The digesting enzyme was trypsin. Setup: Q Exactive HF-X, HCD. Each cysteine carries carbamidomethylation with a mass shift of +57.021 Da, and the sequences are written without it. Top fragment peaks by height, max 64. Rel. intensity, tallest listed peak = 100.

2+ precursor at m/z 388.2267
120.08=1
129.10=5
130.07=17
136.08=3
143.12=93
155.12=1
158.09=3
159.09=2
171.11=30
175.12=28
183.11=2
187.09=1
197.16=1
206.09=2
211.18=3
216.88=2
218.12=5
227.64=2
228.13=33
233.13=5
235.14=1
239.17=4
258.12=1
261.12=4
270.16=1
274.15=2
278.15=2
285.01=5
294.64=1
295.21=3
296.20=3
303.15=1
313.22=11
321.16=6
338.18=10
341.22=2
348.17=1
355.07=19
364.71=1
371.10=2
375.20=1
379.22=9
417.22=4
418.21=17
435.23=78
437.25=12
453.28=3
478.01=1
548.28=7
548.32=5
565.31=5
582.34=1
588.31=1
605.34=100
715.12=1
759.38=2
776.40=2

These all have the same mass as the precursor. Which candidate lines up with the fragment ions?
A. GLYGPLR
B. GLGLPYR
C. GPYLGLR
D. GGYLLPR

Option B, GLGLPYR. Matched b and y ion counts: 3 for A, 8 for B, 1 for C and 1 for D.

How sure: near certain, 98%
Peak annotations: 175.12 -> y1, 338.18 -> y2, 435.23 -> y3, 548.32 -> y4, 605.34 -> y5, 171.11 -> b2, 228.13 -> b3, 341.22 -> b4, 158.09 -> y1-NH3, 321.16 -> y2-NH3, 417.22 -> y3-H2O, 418.21 -> y3-NH3, 588.31 -> y5-NH3, 143.12 -> a2, 313.22 -> a4, 379.22 -> parent-H2O++, 233.13 -> internal PY-CO, 261.12 -> internal PY, 136.08 -> Imm-Y